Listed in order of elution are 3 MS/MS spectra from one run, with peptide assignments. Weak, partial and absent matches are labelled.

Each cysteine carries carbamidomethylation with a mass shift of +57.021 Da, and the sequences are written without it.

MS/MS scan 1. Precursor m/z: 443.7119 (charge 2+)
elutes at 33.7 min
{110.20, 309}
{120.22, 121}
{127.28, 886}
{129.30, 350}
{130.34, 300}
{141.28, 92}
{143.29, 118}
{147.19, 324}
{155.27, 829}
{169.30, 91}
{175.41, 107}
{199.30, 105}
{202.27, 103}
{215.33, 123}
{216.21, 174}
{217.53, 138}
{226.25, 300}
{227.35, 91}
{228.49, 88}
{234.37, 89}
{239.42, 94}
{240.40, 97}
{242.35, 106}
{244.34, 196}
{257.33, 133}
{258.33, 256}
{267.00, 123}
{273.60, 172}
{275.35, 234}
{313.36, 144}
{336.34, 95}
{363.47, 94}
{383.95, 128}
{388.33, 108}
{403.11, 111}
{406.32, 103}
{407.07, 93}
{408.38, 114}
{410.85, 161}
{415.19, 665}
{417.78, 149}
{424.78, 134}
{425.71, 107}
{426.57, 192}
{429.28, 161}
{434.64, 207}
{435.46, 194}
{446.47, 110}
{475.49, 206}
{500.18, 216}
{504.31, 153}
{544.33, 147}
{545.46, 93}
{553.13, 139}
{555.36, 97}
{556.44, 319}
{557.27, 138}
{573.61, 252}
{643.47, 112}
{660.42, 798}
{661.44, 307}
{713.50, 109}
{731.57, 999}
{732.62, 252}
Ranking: unidentified

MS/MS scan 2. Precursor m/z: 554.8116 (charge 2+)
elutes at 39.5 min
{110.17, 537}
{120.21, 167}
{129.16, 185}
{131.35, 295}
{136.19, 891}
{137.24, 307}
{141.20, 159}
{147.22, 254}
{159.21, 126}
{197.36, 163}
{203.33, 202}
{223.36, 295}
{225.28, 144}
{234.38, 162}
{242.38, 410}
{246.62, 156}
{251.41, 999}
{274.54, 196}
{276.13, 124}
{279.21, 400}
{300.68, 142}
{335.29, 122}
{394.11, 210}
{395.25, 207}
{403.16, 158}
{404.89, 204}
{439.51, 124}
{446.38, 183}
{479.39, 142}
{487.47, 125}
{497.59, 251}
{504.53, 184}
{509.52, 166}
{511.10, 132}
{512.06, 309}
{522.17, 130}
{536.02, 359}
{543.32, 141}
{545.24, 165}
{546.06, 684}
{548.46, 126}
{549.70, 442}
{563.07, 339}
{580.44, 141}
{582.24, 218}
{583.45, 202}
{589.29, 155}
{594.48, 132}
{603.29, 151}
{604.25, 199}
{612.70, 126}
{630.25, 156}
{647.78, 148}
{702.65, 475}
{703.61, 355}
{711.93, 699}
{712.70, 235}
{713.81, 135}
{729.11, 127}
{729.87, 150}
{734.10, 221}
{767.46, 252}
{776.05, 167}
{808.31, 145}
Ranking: no confident match

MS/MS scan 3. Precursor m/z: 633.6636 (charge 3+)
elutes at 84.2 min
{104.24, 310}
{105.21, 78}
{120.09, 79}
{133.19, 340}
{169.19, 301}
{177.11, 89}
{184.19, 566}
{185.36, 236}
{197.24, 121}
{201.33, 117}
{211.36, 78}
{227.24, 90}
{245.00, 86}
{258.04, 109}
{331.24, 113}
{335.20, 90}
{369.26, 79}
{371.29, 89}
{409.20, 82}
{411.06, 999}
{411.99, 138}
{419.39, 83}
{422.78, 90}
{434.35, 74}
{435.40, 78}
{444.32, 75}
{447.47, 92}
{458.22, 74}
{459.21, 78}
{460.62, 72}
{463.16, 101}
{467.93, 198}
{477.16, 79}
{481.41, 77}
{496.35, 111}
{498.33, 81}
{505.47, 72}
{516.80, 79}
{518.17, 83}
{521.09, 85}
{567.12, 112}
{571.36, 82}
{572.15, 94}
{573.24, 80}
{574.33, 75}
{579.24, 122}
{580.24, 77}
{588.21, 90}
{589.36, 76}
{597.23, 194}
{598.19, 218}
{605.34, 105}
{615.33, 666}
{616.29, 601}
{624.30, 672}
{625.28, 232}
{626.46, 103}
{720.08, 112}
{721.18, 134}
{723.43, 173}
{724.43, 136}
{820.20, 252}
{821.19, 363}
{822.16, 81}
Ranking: not identified

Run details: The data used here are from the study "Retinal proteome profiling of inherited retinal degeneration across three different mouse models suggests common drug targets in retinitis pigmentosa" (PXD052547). The sample was obtained from Mus musculus. The study profiles the retinal proteome of three inherited retinal degeneration mouse models (rd10, RhoP23H/WT and Rpe65 knockout) against age- and sex-matched wild-type mice to find shared disease pathways and drug targets in retinitis pigmentosa. Cohorts were raised at two institutions and measured in three facilities with data-dependent or data-independent acquisition. The runs here are P23H heterozygous retinas from one data-dependent acquisition cohort. Sample conditions: material: retina; genotype: RhoP23H/WT heterozygous; health: retinitis pigmentosa model (autosomal dominant). Protein digestion was performed with trypsin. Tandem mass spectra were obtained on Orbitrap Fusion Lumos by means of HCD fragmentation. MS2 resolution: low (0.5 m/z tolerance).